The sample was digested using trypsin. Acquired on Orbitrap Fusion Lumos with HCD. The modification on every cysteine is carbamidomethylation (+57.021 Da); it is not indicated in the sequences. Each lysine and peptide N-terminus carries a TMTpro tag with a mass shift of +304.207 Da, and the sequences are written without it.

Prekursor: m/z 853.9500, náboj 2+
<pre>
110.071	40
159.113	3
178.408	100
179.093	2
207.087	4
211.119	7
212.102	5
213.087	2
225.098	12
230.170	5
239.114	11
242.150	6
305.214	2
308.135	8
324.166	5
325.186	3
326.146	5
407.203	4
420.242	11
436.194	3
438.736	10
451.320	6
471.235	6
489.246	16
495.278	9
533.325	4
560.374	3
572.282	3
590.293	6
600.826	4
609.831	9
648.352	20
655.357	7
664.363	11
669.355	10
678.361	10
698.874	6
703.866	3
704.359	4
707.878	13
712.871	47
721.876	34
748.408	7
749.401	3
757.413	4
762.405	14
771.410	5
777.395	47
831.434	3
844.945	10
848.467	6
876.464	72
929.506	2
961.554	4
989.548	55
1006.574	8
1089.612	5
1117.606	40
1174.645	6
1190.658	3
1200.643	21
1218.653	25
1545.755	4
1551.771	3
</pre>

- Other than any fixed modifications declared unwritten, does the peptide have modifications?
  No modification to report.

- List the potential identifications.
  1. DLDEVLQTHSVF: almost certain, 99%

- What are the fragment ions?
  876.464 b5
989.548 b6
777.395 b4
712.871 b10-H2O^2
110.071 imm H
1117.606 b7
721.876 b10^2
1218.653 b8
1200.643 b8-H2O
648.352 b3
489.246 y4
762.405 b11-H2O^2
225.098 internal HS
420.242 b1
239.114 internal TH
678.361 b9^2
669.355 b9-H2O^2
844.945 precursor-H2O^2
308.135 internal THS-H2O
211.119 internal TH-CO
848.467 a5
471.235 y4-H2O
590.293 y5
242.150 internal LQ
326.146 internal THS
1089.612 a7
324.166 internal HSV
771.410 b11^2
207.087 internal HS-H2O
961.554 a6
533.325 b2
1190.658 a8
749.401 a4
831.434 y7
572.282 y5-H2O
305.214 intact tag

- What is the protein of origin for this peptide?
  Ribosome maturation protein SBDS (SBDS, Q9Y3A5), residues 46 to 57.

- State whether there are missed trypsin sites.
  Zero.